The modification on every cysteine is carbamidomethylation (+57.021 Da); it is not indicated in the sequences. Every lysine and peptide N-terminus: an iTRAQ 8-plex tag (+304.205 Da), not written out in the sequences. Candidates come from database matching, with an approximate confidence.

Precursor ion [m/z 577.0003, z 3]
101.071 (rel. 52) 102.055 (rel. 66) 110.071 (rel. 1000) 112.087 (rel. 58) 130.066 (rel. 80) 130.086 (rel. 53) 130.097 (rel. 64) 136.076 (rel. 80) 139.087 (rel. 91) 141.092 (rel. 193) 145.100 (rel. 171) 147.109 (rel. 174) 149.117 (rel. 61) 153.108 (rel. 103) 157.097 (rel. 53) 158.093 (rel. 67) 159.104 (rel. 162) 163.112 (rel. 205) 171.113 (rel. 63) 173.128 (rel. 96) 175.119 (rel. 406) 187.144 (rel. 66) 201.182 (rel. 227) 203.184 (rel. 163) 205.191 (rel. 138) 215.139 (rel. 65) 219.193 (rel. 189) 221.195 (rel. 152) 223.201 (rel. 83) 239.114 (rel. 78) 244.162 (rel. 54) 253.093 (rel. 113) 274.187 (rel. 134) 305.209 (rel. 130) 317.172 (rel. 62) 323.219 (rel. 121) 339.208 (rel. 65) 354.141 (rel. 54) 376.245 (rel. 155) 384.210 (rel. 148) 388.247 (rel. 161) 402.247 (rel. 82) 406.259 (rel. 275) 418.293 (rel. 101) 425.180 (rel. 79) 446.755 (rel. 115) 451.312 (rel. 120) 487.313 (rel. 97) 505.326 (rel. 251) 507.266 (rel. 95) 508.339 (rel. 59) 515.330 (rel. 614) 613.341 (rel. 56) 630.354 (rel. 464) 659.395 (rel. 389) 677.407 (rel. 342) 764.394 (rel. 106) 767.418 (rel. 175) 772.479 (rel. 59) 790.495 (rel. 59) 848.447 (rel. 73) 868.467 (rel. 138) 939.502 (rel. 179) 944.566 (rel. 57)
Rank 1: TVATIATHDLGAVR (99%)
Modifications: only the fixed ones
Theoretical neutral mass: 1727.9837 Da
Matched intensity: 58%
Bond coverage: 11 of 13
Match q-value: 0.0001
Stretches of unproven order: A3-T4, G11-A12
Fragment matches: y(1) = 175.119; y(2) = 274.187; y(4) = 402.247; y(5) = 515.330; y(6) = 630.354; y(7) = 767.418; y(7)^2 = 384.210; y(8) = 868.467; y(9) = 939.502; b(1) = 406.259; b(2) = 505.326; b(4) = 677.407; b(5) = 790.495; y(1)-NH3 = 158.093; y(6)-NH3 = 613.341; b(2)-H2O = 487.313; b(4)-H2O = 659.395; b(5)-H2O = 772.479; b(7)-H2O = 944.566; internal-VA = 171.113; internal-TI-CO = 187.144; internal-TI = 215.139; internal-TH = 239.114; internal-HD = 253.093; internal-THD = 354.141; internal-ATHD = 425.180; imm(H) = 110.071; imm(R-NH3) = 112.087

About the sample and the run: The origin of the sample is Capra hircus. Conditions of this sample: strain: Anhui white goat; material: ovary; itraq mix: prepubertal and pubertal ovaries. For digestion, trypsin was used. MS/MS acquired on Q Exactive HF.